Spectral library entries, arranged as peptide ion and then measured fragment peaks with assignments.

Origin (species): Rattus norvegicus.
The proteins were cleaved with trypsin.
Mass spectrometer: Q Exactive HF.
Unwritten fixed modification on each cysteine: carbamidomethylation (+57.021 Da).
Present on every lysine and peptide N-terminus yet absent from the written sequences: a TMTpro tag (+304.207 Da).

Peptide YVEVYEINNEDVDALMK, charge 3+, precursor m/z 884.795
(110.0712,9)
(120.0807,7)
(136.0756,33) (imm Y)
(212.0665,3)
(228.1341,3) (internal IN)
(229.0929,7) (internal NN)
(230.1700,7)
(233.1801,4)
(244.0926,6) (internal NE)
(293.1131,11) (internal YE)
(305.2143,9) (cleaved tag)
(323.2248,6)
(341.1089,4) (internal NED-18)
(348.2564,22)
(358.1355,4) (internal NNE)
(359.1195,5) (internal NED)
(366.2669,3)
(388.2877,4)
(418.2982,3)
(439.1090,3)
(440.2826,3) (a1)
(450.3167,4)
(451.3197,53) (y1)
(456.1360,6)
(468.2773,12) (b1)
(473.1624,7) (internal NNED)
(567.3461,14) (b2)
(581.3583,5)
(582.3602,67) (y2)
(604.3623,4)
(668.3951,3) (a3)
(695.3878,4)
(695.4434,32) (y3)
(696.3889,53) (b3)
(707.4032,3)
(741.4208,4)
(766.4815,19) (y4)
(767.4616,6) (a4)
(770.8787,3)
(771.4057,3)
(777.4478,3) (b4-18)
(794.4562,6)
(795.4568,100) (b4)
(855.4666,4)
(881.5085,33) (y5)
(930.5253,5) (a5)
(958.5203,53) (b5)
(980.5779,6) (y6)
(1009.5301,3)
(1059.5682,7) (a6)
(1066.5496,3)
(1083.5750,7)
(1087.5630,98) (b6)
(1095.6053,11) (y7)
(1182.6350,3) (b7-18)
(1200.6473,31) (b7)
(1224.6490,3) (y8)
(1314.6890,10) (b8)
(1411.7089,3) (b9-17)
(1428.7330,8) (b9)
(1557.7755,10) (b10)
(1607.8267,4)
(1655.7736,4) (b11-17)
(1868.8652,3)
Certainty: confident, 99%

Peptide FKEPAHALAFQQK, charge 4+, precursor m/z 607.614
(110.0712,72) (imm H)
(120.0808,10) (imm F)
(136.0756,2)
(175.1189,4)
(209.1033,2) (internal AH)
(230.1702,7)
(232.1769,2)
(233.1803,4)
(305.2145,10) (cleaved tag)
(323.2251,20)
(348.2567,2)
(388.2888,5)
(404.2838,4)
(418.2988,2)
(434.2571,4)
(440.2840,2)
(451.3200,22) (y1)
(494.2892,2)
(517.3657,2)
(548.3734,2)
(561.3699,2) (y2-18)
(562.3518,7) (y2-17)
(579.3786,9) (y2)
(648.3500,6)
(689.4270,3) (y3-18)
(690.4111,6) (y3-17)
(707.4390,4) (y3)
(777.3950,3)
(790.4634,2)
(819.4561,2)
(854.5037,8) (y4)
(884.5850,3) (b2)
(925.5424,4) (y5)
(985.6317,2) (a3)
(988.5716,3)
(993.5862,2)
(1013.6270,21) (b3)
(1021.5846,4)
(1023.5907,5)
(1035.5615,2)
(1039.5695,4)
(1057.6133,2)
(1073.5800,2)
(1110.6810,5) (b4)
(1130.6497,2)
(1153.7231,18) (a5)
(1181.7177,100) (b5)
(1196.6996,2)
(1214.7115,3)
(1233.6919,2)
(1253.7979,2)
(1274.7850,2)
(1290.7819,20) (a6)
(1318.7758,36) (b6)
(1330.7014,3)
(1361.8173,3) (a7)
(1389.8129,20) (b7)
(1474.9049,2) (a8)
(1500.8323,2)
(1502.8999,6) (b8)
(1573.9347,4) (b9)
(1597.8145,2)
(1660.9760,6)
(1821.9493,3)
Certainty: confident, 99%